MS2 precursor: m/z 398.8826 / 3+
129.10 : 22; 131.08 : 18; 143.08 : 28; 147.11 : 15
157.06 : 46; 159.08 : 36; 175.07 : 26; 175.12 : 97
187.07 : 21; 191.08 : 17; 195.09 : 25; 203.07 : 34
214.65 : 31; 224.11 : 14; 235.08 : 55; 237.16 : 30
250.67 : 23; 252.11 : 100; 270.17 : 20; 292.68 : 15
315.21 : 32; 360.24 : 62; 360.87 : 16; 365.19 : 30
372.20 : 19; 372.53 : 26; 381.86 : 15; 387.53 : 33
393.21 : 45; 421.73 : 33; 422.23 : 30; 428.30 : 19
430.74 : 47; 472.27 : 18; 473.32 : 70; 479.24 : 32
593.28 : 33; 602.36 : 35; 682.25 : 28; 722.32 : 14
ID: NHINNELK[Carbamidomethyl]R
Match confidence: 90%
Chemical formula: C49H83N19O16
Explained intensity: 51%
Backbone bonds with an ion: 8 of 8
Organism: Homo sapiens
Measured neutral mass: 1193.626 Da
Residues the ladder does not order: none
Ions assigned:
129.10 : 22 = none; 131.08 : 18 = none; 143.08 : 28 = none; 147.11 : 15 = none
157.06 : 46 = none; 159.08 : 36 = none; 175.07 : 26 = none; 175.12 : 97 = y1
187.07 : 21 = none; 191.08 : 17 = none; 195.09 : 25 = none; 203.07 : 34 = none
214.65 : 31 = none; 224.11 : 14 = a2; 235.08 : 55 = b2-NH3; 237.16 : 30 = y3²⁺
250.67 : 23 = none; 252.11 : 100 = b2; 270.17 : 20 = none; 292.68 : 15 = y4-H2O²⁺
315.21 : 32 = none; 360.24 : 62 = y2; 360.87 : 16 = y8³⁺; 365.19 : 30 = b3
372.20 : 19 = none; 372.53 : 26 = none; 381.86 : 15 = none; 387.53 : 33 = none
393.21 : 45 = parent-NH3³⁺; 421.73 : 33 = none; 422.23 : 30 = none; 428.30 : 19 = none
430.74 : 47 = none; 472.27 : 18 = y7²⁺; 473.32 : 70 = y3; 479.24 : 32 = b4
593.28 : 33 = b5; 602.36 : 35 = y4; 682.25 : 28 = none; 722.32 : 14 = b6

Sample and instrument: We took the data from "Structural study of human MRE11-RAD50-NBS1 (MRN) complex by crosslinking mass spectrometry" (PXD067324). Sample species: Homo sapiens. Experimental condition: material: purified recombinant MRN complex with ATM and DNA; strain: Expi293F (expression host); treatment: BS3 crosslinking with 80 bp dsDNA, ATP and ATM; extract: in-gel trypsin digest. Peptides were generated by digestion with trypsin. Mass spectrometer: Orbitrap Exploris 480. Fragments with a clear isotope pattern were recalculated as singly charged ions.